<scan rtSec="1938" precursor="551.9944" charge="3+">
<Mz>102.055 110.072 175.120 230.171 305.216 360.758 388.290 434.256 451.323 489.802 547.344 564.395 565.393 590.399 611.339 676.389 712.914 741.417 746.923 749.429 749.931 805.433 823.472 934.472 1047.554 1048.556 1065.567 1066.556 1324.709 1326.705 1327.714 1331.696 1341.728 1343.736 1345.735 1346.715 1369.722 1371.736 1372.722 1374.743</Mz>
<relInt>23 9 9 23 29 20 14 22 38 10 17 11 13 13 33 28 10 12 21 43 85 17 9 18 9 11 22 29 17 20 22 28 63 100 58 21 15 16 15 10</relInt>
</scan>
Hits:
1) [TMTpro]-ELEEELRK[TMTpro] - 98%
Modified residues: a TMTpro tag on the N-terminus and a TMTpro tag on K8
Molecular formula: C60[13C]14H126N14[15N]4O23
Precursor error: +1.2 ppm
Share of listed intensity explained: 26%
Bond coverage: 7 of 7
Source protein: C-Jun-amino-terminal kinase-interacting protein 4 (Spag9, Q58A65)
Residues: 468-475
Taxon: Mus musculus
Residues whose order the peaks leave open: none
What each peak is: y1 (451.323); cleaved tag (305.216); b3 (676.389); Imm-E (102.055); b1 (434.256); y3++ (360.758); b5 (934.472); b4 (805.433); b2 (547.344); y2-NH3 (590.399); b6 iso1 (1048.556); y5++ (489.802); b6 (1047.554)

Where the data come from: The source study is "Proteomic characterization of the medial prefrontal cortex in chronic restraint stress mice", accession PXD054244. Sample origin: Mus musculus. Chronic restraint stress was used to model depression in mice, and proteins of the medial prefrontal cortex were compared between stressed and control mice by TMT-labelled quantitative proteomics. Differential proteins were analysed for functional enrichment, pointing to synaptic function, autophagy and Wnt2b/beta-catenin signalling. Experimental condition: material: medial prefrontal cortex. The protease used was trypsin. Instrument | Orbitrap Fusion Lumos.